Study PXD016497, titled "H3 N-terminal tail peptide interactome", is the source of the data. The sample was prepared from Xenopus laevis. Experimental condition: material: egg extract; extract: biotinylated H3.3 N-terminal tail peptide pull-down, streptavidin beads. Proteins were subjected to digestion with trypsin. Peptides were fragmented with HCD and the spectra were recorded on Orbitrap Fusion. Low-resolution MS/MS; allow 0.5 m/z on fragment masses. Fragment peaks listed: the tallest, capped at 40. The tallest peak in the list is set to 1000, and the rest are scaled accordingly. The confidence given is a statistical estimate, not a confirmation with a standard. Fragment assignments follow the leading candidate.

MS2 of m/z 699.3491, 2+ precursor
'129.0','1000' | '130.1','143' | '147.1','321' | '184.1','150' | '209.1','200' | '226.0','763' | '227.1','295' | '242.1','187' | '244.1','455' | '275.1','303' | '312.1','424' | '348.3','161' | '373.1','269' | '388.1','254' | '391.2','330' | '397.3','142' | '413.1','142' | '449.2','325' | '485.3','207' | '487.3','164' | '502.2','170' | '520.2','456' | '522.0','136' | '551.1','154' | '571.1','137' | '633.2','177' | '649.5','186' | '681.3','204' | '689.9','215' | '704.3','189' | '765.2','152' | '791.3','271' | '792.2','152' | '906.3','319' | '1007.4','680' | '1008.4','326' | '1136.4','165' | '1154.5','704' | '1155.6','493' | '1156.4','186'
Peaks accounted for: y1-H2O = 129.0; y1 = 147.1; b2-H2O = 226.0; b2 = 244.1; b3-H2O = 373.1; b3 = 391.2; y4 = 449.2; y5-H2O = 502.2; y5 = 520.2; y6 = 633.2; y7 = 704.3; b7 = 765.2; y8 = 791.3; y8 isotope = 792.2; y9 = 906.3; y10 = 1007.4; y10 isotope = 1008.4; y11 = 1154.5; y11 isotope = 1155.6
Proposed sequence: DKFTDSAIATNSK
Probability correct: 99%
Mods: none | Formula: C59H96N16O23 | Share of listed intensity explained: 65% | Backbone bonds with an ion: 9 of 12 | Source protein: Ataxin-2-like protein isoform X1 (atxn2l.L, A0A8J1LST8) | Position in protein: 151-163 | Organism: Xenopus laevis | Residues the ladder does not order: D1-K2, T10-S12